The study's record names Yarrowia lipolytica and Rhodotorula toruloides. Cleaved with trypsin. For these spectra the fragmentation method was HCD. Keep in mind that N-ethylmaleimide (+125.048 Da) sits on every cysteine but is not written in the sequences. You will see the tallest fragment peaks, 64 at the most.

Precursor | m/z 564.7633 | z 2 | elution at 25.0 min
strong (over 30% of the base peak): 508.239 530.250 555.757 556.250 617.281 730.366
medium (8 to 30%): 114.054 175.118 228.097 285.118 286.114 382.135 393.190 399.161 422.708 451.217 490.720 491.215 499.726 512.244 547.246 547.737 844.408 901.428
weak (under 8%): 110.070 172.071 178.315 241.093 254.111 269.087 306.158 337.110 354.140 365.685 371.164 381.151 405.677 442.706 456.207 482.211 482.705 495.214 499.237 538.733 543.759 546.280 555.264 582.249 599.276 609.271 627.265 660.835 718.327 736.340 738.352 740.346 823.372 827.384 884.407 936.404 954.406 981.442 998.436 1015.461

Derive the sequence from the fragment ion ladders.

Taking the precursor at m/z 564.7633 with its charge of 2+, we get a neutral mass of 1127.512 Da.

y ladder (C-terminus first), start = water + proton (19.018):
y1 175.118: +156.100 = R
y2 306.158: +131.040 = M
y3 393.190: +87.032 = S
y4 530.250: +137.060 = H
y5 617.281: +87.031 = S
y6 730.366: +113.085 = L/I
y7 844.408: +114.042 = N
y8 901.428: +57.020 = G
y9 1015.461: +114.033 = N
Whole peptide (MH+) minus the last y ion: 113.06 = A with the terminal +42.01

b series from the N-terminal end, starting value H+ (1.007):
b1 114.054: +113.047 = A with the terminal +42.01
b2 228.097: +114.043 = N
b3 285.118: +57.021 = G
b4 399.161: +114.043 = N
b5 512.244: +113.083 = L/I
b6 599.276: +87.032 = S
b7 736.340: +137.064 = H
b8 823.372: +87.032 = S
b9 954.406: +131.034 = M
Mass difference, last b ion to MH+ minus H2O: 156.10 = R

(+42.01)-ANGNLSHSMR, calculated mass 1127.514 Da, is the peptide that was matched. The mass differences alone cannot distinguish L from I.

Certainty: very high, 99%
Interpreted peaks: 175.118 = y1+, 306.158 = y2+, 393.190 = y3+, 530.250 = y4+, 617.281 = y5+, 730.366 = y6+, 365.685 = y6++, 844.408 = y7+, 422.708 = y7++, 901.428 = y8+, 451.217 = y8++, 1015.461 = y9+, 508.239 = y9++, 114.054 = b1+, 228.097 = b2+, 285.118 = b3+, 399.161 = b4+, 512.244 = b5+, 599.276 = b6+, 736.340 = b7+, 823.372 = b8+, 954.406 = b9+, 827.384 = y7-NH3+, 884.407 = y8-NH3+, 442.706 = y8-NH3++, 998.436 = y9-NH3+, 499.237 = y9-H2O++, 499.726 = y9-NH3++, 381.151 = b4-H2O+, 382.135 = b4-NH3+, 495.214 = b5-NH3+, 582.249 = b6-NH3+, 718.327 = b7-H2O+, 936.404 = b9-H2O+, 371.164 = a4+, 555.757 = p-H2O++, 556.250 = p-NH3++, 172.071 = int. NG, 286.114 = int. NGN, 110.070 = H immonium